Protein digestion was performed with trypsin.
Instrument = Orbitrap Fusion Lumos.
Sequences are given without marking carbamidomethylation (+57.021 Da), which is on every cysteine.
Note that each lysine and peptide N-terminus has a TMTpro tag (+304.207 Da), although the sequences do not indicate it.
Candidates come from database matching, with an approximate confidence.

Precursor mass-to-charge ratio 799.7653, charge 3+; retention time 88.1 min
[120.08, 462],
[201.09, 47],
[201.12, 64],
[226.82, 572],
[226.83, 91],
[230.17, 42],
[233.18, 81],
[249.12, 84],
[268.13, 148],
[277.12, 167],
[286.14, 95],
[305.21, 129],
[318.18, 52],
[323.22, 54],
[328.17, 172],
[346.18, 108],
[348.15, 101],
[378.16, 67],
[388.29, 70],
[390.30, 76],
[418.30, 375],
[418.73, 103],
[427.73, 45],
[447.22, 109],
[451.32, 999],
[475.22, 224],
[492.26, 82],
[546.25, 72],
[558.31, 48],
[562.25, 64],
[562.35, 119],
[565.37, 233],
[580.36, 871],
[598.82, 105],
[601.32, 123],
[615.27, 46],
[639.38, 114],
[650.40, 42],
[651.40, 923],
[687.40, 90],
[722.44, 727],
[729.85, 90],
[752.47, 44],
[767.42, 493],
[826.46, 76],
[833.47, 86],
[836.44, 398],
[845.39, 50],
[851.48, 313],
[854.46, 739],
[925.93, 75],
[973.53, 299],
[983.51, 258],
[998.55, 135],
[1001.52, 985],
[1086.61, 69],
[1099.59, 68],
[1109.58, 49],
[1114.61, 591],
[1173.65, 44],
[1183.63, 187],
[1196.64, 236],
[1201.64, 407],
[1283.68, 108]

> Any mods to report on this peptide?
The answer is no.

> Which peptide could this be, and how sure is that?
LFSDSFISPTFEAAEK
Confidence: confident

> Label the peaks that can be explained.
120.08 → Imm-F
201.09 → int EA
201.12 → int IS
249.12 → int TF
268.13 → int SPT-H2O
277.12 → int FE
286.14 → int SPT
305.21 → whole tag
328.17 → int PTF-H2O
346.18 → int PTF
348.15 → int FEA
378.16 → int TFE
390.30 → a1
418.30 → b1
451.32 → y1
475.22 → int PTFE
546.25 → int PTFEA
562.35 → y2-H2O
565.37 → b2
580.36 → y2
598.82 → y8²⁺
651.40 → y3
722.44 → y4
767.42 → b4
826.46 → a5
833.47 → y5-H2O
836.44 → b5-H2O
851.48 → y5
854.46 → b5
973.53 → a6
983.51 → b6-H2O
998.55 → y6
1001.52 → b6
1086.61 → a7
1099.59 → y7
1114.61 → b7
1173.65 → a8
1183.63 → b8-H2O
1196.64 → y8
1201.64 → b8
1283.68 → y9

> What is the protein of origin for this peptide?
Porin (Bd2365, Q6MKM3), residues 39 to 54.

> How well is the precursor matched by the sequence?
Theory gives m/z 799.7660; the error is then -0.8 ppm.

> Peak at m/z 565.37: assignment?
m/z 565.37 is identified as b2, representing the first 2 residues (LF), charge 1+.

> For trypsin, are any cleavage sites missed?
No, none.